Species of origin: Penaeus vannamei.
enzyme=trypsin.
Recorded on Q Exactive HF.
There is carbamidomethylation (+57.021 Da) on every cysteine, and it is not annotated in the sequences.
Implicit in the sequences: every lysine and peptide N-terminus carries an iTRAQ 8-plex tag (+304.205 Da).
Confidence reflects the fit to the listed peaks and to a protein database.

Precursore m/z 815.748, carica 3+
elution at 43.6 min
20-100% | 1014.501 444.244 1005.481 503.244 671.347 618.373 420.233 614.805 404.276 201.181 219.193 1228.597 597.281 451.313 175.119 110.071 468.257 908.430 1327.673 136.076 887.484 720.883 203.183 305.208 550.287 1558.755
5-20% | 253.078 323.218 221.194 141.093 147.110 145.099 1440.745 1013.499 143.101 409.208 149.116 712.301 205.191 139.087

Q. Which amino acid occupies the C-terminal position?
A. The residue is arginine (R).

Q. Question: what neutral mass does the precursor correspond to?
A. Applying (m/z − 1.00728) × 3 yields 2444.222 Da.

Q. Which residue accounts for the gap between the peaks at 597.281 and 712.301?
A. Observed 115.020, residue mass 115.027, matched to aspartate (D).

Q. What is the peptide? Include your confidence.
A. DVRPDPDELVPPVDVYCR
Chance of being right: 99%

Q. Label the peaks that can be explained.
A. 444.244 = b(5)++, 1005.481 = y(8), 503.244 = y(8)++, 671.347 = b(9)++, 420.233 = b(1), 614.805 = b(8)++, 1228.597 = b(8), 597.281 = y(4), 175.119 = y(1), 468.257 = int(VRPD), 908.430 = y(7), 136.076 = imm Y, 887.484 = b(5), 720.883 = b(10)++, 550.287 = b(7)++, 1558.755 = y(13), 1440.745 = b(10), 1013.499 = y(17)++, 409.208 = int(PPVD), 712.301 = y(5)

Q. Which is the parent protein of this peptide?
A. Uncharacterized protein (C7M84_008995, A0A3R7MC62), residues 250 to 267.

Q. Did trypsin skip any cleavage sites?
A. No.

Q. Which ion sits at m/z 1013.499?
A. The signal at m/z 1013.499 corresponds to y(17)++, namely the last 17 residues (VRPDPDELVPPVDVYCR), charge 2+.

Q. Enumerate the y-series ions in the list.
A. y1, y4, y5, y7, y8, y13 and y17.